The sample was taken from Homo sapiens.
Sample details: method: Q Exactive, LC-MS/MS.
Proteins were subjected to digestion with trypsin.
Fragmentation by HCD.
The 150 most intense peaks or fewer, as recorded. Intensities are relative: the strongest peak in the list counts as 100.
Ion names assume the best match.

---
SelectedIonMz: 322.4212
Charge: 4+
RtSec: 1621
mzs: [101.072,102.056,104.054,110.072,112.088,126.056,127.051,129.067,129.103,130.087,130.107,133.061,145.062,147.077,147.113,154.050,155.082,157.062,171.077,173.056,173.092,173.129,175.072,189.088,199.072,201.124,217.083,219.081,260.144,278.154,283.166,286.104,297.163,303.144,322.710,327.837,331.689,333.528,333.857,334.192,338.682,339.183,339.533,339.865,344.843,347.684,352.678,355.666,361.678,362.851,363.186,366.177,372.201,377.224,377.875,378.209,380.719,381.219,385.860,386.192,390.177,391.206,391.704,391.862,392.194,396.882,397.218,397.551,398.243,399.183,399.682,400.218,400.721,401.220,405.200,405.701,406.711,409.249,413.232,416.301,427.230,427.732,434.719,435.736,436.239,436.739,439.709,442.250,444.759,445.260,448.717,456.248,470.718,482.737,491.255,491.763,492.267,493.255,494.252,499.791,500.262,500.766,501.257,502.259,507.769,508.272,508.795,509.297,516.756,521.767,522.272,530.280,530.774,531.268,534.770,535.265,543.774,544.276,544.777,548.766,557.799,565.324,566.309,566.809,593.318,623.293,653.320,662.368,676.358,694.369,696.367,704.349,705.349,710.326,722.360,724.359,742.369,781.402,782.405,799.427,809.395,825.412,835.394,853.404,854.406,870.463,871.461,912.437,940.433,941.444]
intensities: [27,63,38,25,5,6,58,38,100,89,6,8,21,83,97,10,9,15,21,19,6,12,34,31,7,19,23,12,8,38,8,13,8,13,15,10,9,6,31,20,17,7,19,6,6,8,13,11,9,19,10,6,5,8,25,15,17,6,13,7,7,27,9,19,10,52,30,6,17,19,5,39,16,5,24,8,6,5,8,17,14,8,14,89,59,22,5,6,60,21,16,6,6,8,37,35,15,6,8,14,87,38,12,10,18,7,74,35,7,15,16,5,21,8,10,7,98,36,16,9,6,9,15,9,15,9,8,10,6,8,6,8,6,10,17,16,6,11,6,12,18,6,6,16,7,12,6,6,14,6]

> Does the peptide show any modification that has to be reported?
No modification to report.

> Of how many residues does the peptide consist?
Peptide length = 11 residues.

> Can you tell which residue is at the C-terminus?
It is lysine (K).

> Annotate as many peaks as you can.
102.056 is E immonium | 104.054 is M immonium | 110.072 is H immonium | 112.088 is R-17 immonium | 129.103 is y(1)-18 | 130.087 is y(1)-17 | 130.107 is y(1)-18 isotope | 147.113 is y(1) | 173.129 is a(2) | 201.124 is b(2) | 260.144 is y(2)-18 | 278.154 is y(2) | 331.689 is y(5)^2+ | 362.851 is y(9)^3+ | 363.186 is y(9)^3+ isotope | 377.224 is y(3) | 391.206 is b(7)^2+ | 391.704 is b(7)^2+ isotope | 391.862 is y(10)^3+ | 392.194 is y(10)^3+ isotope | 400.218 is y(6)^2+ | 400.721 is y(6)^2+ isotope | 401.220 is y(6)^2+ 2nd isotope | 435.736 is y(7)^2+ | 436.239 is y(7)^2+ isotope | 436.739 is y(7)^2+ 2nd isotope | 491.255 is y(8)-18^2+ | 494.252 is internal EAHR | 500.262 is y(8)^2+ | 500.766 is y(8)^2+ isotope | 534.770 is y(9)-18^2+ | 535.265 is y(9)-17^2+ | 543.774 is y(9)^2+ | 544.276 is y(9)^2+ isotope | 544.777 is y(9)^2+ 2nd isotope | 662.368 is y(5) | 781.402 is b(7) | 782.405 is b(7) isotope | 799.427 is y(6) | 870.463 is y(7) | 871.461 is y(7) isotope

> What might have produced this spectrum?
ISSEAHREVMK, secure, 99%

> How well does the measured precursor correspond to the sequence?
Calc. m/z 322.4185, error +8.4 ppm.